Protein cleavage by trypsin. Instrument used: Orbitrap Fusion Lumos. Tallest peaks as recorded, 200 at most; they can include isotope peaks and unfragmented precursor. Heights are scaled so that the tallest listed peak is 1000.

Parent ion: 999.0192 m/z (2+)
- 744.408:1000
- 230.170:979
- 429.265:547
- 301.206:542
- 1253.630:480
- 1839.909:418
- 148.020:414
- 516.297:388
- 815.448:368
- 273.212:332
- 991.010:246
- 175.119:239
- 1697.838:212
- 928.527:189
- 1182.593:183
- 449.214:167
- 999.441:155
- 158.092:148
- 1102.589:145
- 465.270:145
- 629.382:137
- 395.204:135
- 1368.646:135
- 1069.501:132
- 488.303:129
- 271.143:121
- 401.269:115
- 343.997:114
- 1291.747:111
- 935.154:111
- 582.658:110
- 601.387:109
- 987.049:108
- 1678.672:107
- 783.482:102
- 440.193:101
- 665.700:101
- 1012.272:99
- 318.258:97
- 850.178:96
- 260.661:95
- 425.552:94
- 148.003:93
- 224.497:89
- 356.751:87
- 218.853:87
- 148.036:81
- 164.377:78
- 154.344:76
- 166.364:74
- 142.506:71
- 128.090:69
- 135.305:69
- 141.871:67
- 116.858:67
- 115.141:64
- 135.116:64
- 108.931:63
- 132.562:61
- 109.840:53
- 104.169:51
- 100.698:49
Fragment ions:
| m/z | ion |
|---|---|
| 158.09 | y1-NH3 |
| 175.12 | y1 |
| 230.17 | cleaved tag |
| 273.21 | a1 |
| 301.21 | b1 |
| 395.20 | y3 |
| 401.27 | a2 |
| 429.27 | b2 |
| 449.21 | y4-NH3 |
| 488.30 | a3 |
| 516.30 | b3 |
| 601.39 | a4 |
| 629.38 | b4 |
| 744.41 | b5 |
| 815.45 | b6 |
| 928.53 | b7 |
| 1069.50 | y10 |
| 1102.59 | b9 |
| 1182.59 | y11 |
| 1253.63 | y12 |
| 1368.65 | y13 |
Ranking:
1. (+229.16)-AQSLDALSSMANIAGYR 99%
Share of listed intensity explained: 59%
Bond coverage: 10 of 16
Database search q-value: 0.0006
Residues the ladder does not order: M10-A14, G15-Y16